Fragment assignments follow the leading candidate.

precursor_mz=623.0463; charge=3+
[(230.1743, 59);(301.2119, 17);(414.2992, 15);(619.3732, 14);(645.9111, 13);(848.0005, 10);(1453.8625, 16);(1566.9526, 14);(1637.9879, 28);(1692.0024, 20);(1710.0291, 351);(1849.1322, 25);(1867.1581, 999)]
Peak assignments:
* 619.3732 = y3
* 645.9111 = y7^2+
* 1453.8625 = y8
* 1566.9526 = y9
* 301.2119 = b1
* 414.2992 = b2
* 1867.1581 = parent
* 230.1743 = whole tag
Leading candidate: (+229.16)-ALYNSIK(+229.16)NEK(+229.16)
How sure: 0.90
PTMs: a TMT 6/10/11-plex tag on the N-terminus, a TMT 6/10/11-plex tag on K7 and a TMT 6/10/11-plex tag on K10
Chemical formula: C76[13C]12H146N17[15N]3O23
Theoretical neutral mass: 1866.1183 Da
Share of listed intensity explained: 73%
Bond coverage: 4 of 9
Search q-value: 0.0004
Source protein: PH and SEC7 domain-containing protein 3 (Psd3, Q2PFD7)
Organism: Mus musculus
Order not fixed by the main ion series: N4-K7, N8-K10

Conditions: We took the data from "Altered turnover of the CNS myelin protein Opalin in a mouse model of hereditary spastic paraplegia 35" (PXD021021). The sample was prepared from Mus musculus. The digest was prepared with trypsin. Spectra were acquired on LTQ Orbitrap Velos. Fragment m/z values are singly charged equivalents where a charge could be assigned, and as recorded otherwise.